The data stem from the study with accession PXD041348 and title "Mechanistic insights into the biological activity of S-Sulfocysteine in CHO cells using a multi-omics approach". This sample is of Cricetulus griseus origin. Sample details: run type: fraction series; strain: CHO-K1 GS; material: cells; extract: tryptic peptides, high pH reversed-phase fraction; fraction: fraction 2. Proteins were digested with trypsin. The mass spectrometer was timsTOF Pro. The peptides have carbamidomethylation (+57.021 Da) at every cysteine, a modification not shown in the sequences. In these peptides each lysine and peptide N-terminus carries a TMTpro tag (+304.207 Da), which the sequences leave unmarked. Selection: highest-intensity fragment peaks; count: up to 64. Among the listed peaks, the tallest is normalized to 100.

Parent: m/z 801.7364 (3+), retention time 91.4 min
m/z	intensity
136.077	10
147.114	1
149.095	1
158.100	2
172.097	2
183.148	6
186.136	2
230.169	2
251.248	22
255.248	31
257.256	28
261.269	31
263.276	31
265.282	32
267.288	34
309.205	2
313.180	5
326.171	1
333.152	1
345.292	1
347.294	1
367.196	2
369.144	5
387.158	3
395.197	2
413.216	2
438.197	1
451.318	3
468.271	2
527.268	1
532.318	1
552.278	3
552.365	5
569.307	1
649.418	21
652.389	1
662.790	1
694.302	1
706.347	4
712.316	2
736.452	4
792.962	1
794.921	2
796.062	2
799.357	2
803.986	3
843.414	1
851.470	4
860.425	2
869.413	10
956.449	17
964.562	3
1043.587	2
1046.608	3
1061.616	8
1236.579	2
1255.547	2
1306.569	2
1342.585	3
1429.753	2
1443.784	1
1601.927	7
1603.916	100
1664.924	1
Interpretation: CSPGYSPSDSPLDSPTK
P(correct): 99%
Mods: only the fixed ones
Molecular formula: C91[13C]14H165N21[15N]4O36S
Calculated mass: 2402.1921 Da
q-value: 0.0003
Measured neutral mass: 2402.187 Da
Order not shown by the fragments: C1-S2, P3-G4, P7-D9
Fragment assignments: 451.318 is y(1), 552.365 is y(2), 649.418 is y(3), 736.452 is y(4), 851.470 is y(5), 964.562 is y(6), 1061.616 is y(7), 552.278 is b(2), 706.347 is b(4), 869.413 is b(5), 956.449 is b(6), 1255.547 is b(9), 1342.585 is b(10), 1043.587 is y(7)-18, 1429.753 is y(11)-18, 796.062 is precursor-17^3+, 326.171 is int PLD, 136.077 is immonium Y